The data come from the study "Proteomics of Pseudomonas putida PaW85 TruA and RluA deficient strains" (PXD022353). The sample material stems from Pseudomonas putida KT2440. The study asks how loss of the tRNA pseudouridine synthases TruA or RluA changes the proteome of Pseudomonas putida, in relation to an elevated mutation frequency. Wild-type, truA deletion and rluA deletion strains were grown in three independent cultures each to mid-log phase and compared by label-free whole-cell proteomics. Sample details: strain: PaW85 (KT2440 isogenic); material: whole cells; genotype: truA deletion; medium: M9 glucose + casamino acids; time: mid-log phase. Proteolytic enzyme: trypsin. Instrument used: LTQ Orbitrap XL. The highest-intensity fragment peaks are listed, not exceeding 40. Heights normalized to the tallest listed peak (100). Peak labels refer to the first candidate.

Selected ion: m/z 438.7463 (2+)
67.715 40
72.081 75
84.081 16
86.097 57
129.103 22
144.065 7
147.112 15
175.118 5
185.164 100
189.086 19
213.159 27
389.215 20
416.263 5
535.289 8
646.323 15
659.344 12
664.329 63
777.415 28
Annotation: 147.112 [y1 +K], 535.289 [y4 +KME], 664.329 [y5 +E], 777.415 [y6 +I], 389.215 [y6++], 213.159 [b2 +VI], 129.103 [y1-H2O], 646.323 [y5-H2O], 185.164 [a2], 72.081 [imm(V)], 84.081 [imm(K-NH3)], 86.097 [imm(L/I)]
Hits:
* VIEKMEK (95%)
PTMs: none; Elemental formula: C38H69N9O12S; Calculated monoisotopic mass: 875.4786 Da; Mass error: -0.7 ppm; Share of listed intensity explained: 83%; Bonds covered: 4 of 6; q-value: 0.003; Source protein: Probable proton/glutamate-aspartate symporter (gltP, Q88RJ2); Protein's organism: Pseudomonas putida; Residues whose order the peaks leave open: K4-E6